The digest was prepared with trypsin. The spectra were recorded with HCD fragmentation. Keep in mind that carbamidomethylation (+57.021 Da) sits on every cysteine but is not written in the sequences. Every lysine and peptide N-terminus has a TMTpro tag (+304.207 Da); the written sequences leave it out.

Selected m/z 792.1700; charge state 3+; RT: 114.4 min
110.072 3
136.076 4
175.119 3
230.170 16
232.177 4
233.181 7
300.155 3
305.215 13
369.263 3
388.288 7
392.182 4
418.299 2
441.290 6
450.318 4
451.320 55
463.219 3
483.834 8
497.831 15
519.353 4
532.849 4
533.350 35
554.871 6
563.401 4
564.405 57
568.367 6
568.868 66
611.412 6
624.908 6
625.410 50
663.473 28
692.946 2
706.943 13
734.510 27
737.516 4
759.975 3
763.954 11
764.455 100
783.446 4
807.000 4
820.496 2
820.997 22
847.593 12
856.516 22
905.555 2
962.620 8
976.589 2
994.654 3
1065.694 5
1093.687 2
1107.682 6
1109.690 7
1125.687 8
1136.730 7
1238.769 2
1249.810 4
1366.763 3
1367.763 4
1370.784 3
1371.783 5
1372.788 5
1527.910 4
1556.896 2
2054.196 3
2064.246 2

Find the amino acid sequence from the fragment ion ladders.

The precursor, m/z 792.1700 with charge state 3+, has neutral mass 2373.488 Da.

y ladder as read from the C-terminus, with water plus a proton (19.018) as the base:
y1 451.320: +432.302 = K(+304.21)
y2 564.405: +113.085 = L/I
y3 663.473: +99.068 = V
y4 734.510: +71.037 = A
y5 847.593: +113.083 = L/I
y6 962.620: +115.027 = D
y7 1125.687: +163.067 = Y
y8 1238.769: +113.082 = L/I
Gap between the last y ion and the whole peptide (MH+): 1135.73 = an unassigned stretch

Starting from a proton (1.007), the b series reads from the N-terminus:
b1 737.516: +736.509 = K(+304.21) with the terminal +304.21
b ion 994.654: +257.138 = a gap that fits R + T (order open)
b ion 1065.694: +71.040 = A
b ion 1136.730: +71.036 = A
b ion 1249.810: +113.080 = L/I
b ion 1527.910: +278.100 = a gap that fits D + Y, or F + M (order open)

So far the sequence reads K(257.138 Da)AALYDLAVLK, with masses in place of the unread parts. Mass does not tell L from I, so L stands for either.

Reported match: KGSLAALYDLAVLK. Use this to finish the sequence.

Gap 257.138 -> GSL (257.138)
The whole peptide comes to 2373.482 Da, against 2373.488 measured.

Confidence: 0.99
Marked peaks:
- 451.32: y1
- 564.41: y2
- 663.47: y3
- 734.51: y4
- 847.59: y5
- 962.62: y6
- 1125.69: y7
- 1238.77: y8
- 737.52: b1
- 369.26: b1++
- 441.29: b3++
- 994.65: b4
- 497.83: b4++
- 1065.69: b5
- 533.35: b5++
- 1136.73: b6
- 568.87: b6++
- 1249.81: b7
- 625.41: b7++
- 706.94: b8++
- 1527.91: b9
- 764.46: b9++
- 821.00: b10++
- 856.52: b11++
- 1107.68: y7-H2O
- 300.16: int(DLA)
- 392.18: int(LYD)
- 463.22: int(ALYD)
- 136.08: Imm-Y
- 305.22: intact tag